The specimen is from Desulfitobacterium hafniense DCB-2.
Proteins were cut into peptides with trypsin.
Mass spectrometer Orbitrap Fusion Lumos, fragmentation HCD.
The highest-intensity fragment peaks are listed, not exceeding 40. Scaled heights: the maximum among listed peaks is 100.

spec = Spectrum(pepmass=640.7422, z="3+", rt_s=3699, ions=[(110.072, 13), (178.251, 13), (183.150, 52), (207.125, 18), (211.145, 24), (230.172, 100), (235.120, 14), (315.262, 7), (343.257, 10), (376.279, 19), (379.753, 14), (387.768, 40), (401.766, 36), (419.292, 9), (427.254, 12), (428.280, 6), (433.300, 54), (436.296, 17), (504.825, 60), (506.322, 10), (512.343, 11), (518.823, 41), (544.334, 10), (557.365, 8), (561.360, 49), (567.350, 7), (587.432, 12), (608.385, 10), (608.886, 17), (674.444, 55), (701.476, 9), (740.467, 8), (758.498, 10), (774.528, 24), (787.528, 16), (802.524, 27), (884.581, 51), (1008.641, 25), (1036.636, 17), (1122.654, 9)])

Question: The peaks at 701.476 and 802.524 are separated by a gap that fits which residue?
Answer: A difference of 101.048 is observed; it matches threonine (T), residue mass 101.048.

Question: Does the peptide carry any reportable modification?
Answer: Yes (a TMT 6/10/11-plex tag on the N-terminus, a TMT 6/10/11-plex tag on K1 and a TMT 6/10/11-plex tag on K12).

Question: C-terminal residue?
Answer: It is lysine (K).

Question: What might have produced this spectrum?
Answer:
#1 (+229.16)-K(+229.16)GGTPHPILQGK(+229.16) (very strong, 99%)

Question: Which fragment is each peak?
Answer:
- y_1, 376.279
- y_2, 433.300
- y_3, 561.360
- y_4, 674.444
- y_5, 787.528
- y_6, 884.581
- b_1, 587.432
- b_3, 701.476
- b_4, 802.524
- b_4^2+, 401.766
- b_6, 1036.636
- b_6^2+, 518.823
- b_7^2+, 567.350
- y_3-17, 544.334
- a_4, 774.528
- a_6, 1008.641
- int PI-28, 183.150
- int PH-28, 207.125
- int PI, 211.145
- int PH, 235.120
- immonium H, 110.072
- intact tag, 230.172

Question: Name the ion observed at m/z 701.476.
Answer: The ion observed at m/z 701.476 is b_3. It represents the first 3 residues (KGG), charge 1+.

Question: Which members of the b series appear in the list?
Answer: b1, b3, b4, b6 and b7.